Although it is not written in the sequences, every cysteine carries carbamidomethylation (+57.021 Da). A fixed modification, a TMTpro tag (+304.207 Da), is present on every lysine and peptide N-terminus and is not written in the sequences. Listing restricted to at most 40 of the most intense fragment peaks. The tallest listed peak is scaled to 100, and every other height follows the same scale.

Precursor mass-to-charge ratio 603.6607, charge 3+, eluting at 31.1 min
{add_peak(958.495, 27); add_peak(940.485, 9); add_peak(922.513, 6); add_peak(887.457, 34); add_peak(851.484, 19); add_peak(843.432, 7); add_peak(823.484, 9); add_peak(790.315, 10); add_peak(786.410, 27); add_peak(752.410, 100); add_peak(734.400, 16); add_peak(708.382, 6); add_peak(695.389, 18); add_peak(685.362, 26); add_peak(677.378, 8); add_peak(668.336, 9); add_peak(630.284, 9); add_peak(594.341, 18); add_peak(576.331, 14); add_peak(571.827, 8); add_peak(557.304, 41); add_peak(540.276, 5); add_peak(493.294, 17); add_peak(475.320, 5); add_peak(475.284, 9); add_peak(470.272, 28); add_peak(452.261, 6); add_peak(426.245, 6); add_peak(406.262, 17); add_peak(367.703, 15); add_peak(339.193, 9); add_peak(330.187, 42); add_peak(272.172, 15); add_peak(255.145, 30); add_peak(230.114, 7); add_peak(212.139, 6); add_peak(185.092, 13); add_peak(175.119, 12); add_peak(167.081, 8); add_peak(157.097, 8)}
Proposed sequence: TSTTGVATTQSPTPR
Confidence in the match: 0.99
Modified residues: only the fixed ones
Elemental formula: C69[13C]7H130N20[15N]2O28
Calculated mass: 1807.9600 Da
Share of listed intensity explained: 82%
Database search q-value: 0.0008
Organism: Homo sapiens
Neutral mass: 1807.960 Da
Order not fixed by the main ion series: P12-T13
Interpreted peaks: y1 (175.119), y2 (272.172), y4 (470.272), y5 (557.304), y6 (685.362), y7 (786.410), y8 (887.457), y9 (958.495), b1 (406.262), b2 (493.294), b3 (594.341), b4 (695.389), b5 (752.410), b6 (851.484), b7 (922.513), y2-17 (255.145), y4-18 (452.261), y5-17 (540.276), y6-17 (668.336), y9-18 (940.485), b2-18 (475.284), b3-18 (576.331), b4-18 (677.378), b5-18 (734.400), a6 (823.484), int. GV (157.097), int. SP-18 (167.081), int. SP (185.092), int. TQ (230.114)

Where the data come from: Taxonomy: Homo sapiens. Experimental condition: strain: PC3; fraction: 5. Digestion: trypsin. Tandem mass spectra were obtained on Q Exactive by means of HCD fragmentation.